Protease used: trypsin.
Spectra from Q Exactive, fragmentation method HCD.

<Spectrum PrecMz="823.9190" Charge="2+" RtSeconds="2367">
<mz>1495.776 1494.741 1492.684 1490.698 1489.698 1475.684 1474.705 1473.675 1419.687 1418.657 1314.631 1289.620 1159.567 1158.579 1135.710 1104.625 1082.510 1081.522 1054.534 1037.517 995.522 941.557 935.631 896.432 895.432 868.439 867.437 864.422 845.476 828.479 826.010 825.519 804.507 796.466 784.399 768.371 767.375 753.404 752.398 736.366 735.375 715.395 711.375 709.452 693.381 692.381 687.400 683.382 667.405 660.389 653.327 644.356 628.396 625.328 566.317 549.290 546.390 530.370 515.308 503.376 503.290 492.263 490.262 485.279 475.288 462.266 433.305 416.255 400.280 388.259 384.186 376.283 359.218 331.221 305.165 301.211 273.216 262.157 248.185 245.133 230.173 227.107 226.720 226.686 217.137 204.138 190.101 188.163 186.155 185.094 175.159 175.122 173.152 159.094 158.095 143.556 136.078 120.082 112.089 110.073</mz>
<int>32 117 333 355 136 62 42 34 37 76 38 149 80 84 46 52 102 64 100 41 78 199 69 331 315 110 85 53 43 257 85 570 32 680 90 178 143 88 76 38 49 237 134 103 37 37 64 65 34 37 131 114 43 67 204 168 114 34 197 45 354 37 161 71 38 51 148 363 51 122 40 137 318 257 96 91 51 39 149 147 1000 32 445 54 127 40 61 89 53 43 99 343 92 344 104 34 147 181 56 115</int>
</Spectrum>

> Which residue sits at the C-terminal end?
Arginine, symbol R.

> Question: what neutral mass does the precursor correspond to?
In daltons, 1645.823, from (m/z − 1.00728) × 2.

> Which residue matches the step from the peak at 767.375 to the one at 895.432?
The residue matching the gap of 128.057 is glutamine (Q), residue mass 128.059.

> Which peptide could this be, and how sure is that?
(+229.16)-EMYNQWPFFR (prob. 0.99)

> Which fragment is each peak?
112.089 R-NH3 immonium, 120.082 F immonium, 136.078 Y immonium, 158.095 y(1)-NH3, 159.094 W immonium, 175.122 y(1), 230.173 intact tag, 305.165 y(2)-NH3, 331.221 a(1), 359.218 b(1), 462.266 a(2), 490.262 b(2), 549.290 y(4)-NH3, 566.317 y(4), 625.328 a(3), 653.327 b(3), 735.375 y(5)-NH3, 752.398 y(5), 767.375 b(4), 867.437 a(5), 895.432 b(5), 896.432 b(5) isotope, 1081.522 b(6)

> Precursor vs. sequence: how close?
Calculated m/z 823.9030 implies an error of +19.4 ppm.

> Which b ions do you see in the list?
b1, b2, b3, b4, b5 and b6.